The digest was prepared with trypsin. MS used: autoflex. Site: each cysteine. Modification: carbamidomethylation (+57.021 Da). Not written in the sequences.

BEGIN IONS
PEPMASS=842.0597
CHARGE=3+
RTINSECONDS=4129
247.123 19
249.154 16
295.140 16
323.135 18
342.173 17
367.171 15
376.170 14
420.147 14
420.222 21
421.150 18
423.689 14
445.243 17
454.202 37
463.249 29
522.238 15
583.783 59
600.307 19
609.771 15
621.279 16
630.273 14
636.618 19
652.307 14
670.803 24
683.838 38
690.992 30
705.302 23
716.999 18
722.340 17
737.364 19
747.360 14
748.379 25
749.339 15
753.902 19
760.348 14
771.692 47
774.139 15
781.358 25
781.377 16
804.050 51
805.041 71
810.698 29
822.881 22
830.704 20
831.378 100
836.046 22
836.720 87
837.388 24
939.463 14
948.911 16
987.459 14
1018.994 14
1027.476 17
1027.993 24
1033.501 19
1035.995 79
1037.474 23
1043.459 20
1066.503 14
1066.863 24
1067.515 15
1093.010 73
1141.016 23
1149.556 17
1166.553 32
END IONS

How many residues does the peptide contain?
Peptide length = 22 residues.

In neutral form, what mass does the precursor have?
Take the m/z, subtract 1.00728, multiply what remains by 3, and you get 2523.157 Da.

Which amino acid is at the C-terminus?
Phenylalanine (F).

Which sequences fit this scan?
NPQNPTDLYDTVTDNVHHPSLF [confident]

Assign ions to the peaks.
463.249 -> y4 | 600.307 -> y5 | 737.364 -> y6 | 1166.553 -> y10 | 583.783 -> y10^2+ | 683.838 -> y12^2+ | 822.881 -> y14^2+ | 987.459 -> y17^2+ | 1035.995 -> y18^2+ | 1093.010 -> y19^2+ | 771.692 -> y20^3+ | 454.202 -> b4 | 652.307 -> b6 | 1043.459 -> b9 | 445.243 -> y4-H2O | 1027.476 -> y18-NH3^2+ | 323.135 -> b3-NH3 | 836.046 -> parent-H2O^3+ | 705.302 -> int PTDLYD